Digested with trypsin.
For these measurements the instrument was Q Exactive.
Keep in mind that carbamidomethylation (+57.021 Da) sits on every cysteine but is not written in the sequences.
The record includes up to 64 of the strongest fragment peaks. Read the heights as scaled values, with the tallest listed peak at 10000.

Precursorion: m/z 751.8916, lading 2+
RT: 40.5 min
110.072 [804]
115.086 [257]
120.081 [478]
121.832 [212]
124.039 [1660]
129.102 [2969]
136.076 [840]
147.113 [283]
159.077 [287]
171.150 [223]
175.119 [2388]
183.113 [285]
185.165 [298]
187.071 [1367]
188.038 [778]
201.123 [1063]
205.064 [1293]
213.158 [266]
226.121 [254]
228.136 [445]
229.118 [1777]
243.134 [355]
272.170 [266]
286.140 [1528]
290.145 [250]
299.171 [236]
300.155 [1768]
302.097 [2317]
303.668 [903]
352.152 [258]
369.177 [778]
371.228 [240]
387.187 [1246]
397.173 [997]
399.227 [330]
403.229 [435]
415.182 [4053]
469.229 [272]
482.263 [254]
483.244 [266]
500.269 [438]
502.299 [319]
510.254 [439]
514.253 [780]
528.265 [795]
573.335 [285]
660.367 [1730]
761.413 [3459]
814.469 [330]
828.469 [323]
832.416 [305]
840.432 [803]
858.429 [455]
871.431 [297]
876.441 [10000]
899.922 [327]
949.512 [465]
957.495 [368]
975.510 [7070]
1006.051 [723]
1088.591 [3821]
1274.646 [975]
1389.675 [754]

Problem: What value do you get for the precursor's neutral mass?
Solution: M = (m/z − 1.00728) × 2 = 1501.769 Da.

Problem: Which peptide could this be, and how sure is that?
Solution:
#1 LDGELVDTSAVIDR - very high, 99%

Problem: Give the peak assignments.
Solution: 175.119 is y1, 290.145 is y2, 403.229 is y3, 502.299 is y4, 573.335 is y5, 660.367 is y6, 761.413 is y7, 876.441 is y8, 975.510 is y9, 1088.591 is y10, 1274.646 is y12, 1389.675 is y13, 229.118 is b2, 286.140 is b3, 415.182 is b4, 528.265 is b5, 858.429 is y8-H2O, 957.495 is y9-H2O, 397.173 is b4-H2O, 510.254 is b5-H2O, 201.123 is a2, 387.187 is a4, 500.269 is a5, 159.077 is internal SA, 185.165 is internal LV-CO, 187.071 is internal GE, 213.158 is internal LV, 243.134 is internal EL, 300.155 is internal GEL, 302.097 is internal DGE, 371.228 is internal SAVI, 399.227 is internal GELV

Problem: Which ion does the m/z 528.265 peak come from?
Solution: m/z 528.265 corresponds to b5, i.e. the first 5 residues (LDGEL), charge 1+.

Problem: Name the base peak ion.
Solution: m/z 876.441: y8, the last 8 residues (DTSAVIDR), charge 1+.

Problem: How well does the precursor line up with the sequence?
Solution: The mass error is +4.2 ppm, as the calculated m/z is 751.8885.